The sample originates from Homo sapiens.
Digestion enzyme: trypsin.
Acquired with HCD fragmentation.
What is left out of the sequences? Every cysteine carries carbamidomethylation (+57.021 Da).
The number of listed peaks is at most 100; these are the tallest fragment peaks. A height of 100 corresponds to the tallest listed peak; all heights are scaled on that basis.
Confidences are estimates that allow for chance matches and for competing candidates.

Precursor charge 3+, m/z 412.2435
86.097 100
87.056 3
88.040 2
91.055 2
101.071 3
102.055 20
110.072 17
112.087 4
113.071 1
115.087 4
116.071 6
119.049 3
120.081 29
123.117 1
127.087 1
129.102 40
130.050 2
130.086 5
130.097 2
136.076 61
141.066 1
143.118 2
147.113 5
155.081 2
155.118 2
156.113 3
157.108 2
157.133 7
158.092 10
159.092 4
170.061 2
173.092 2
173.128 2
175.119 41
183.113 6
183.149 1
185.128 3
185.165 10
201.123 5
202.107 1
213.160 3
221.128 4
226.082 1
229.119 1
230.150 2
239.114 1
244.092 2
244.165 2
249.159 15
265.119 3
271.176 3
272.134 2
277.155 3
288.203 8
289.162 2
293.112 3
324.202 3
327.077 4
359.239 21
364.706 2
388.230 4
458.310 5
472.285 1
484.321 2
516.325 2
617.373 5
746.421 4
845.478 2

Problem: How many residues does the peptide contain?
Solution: It has 10 residues.

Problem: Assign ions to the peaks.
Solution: Imm-L/I = 86.10; Imm-N = 87.06; Imm-E = 102.06; Imm-R-NH3 = 112.09; Imm-Y = 136.08; y1-H2O = 157.11; y1-NH3 = 158.09; y1 = 175.12; internal LV-CO = 185.17; internal VE-CO = 201.12; internal LV = 213.16; internal VE = 229.12; internal TK = 230.15; a2 = 249.16; y2-NH3 = 272.13; b2 = 277.16; y2 = 289.16; y6-H2O++ = 364.71; y3 = 388.23; y4 = 516.33; y5 = 617.37; y6 = 746.42; y7 = 845.48

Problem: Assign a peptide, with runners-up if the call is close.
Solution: IYLVETKVNR
Certainty: 0.99

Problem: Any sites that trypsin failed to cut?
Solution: The chain stayed uncut after K7, which makes 1.

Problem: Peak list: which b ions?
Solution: b2.

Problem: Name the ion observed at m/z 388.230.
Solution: The peak at m/z 388.230 comes from y3, that is, the last 3 residues (VNR), charge 1+.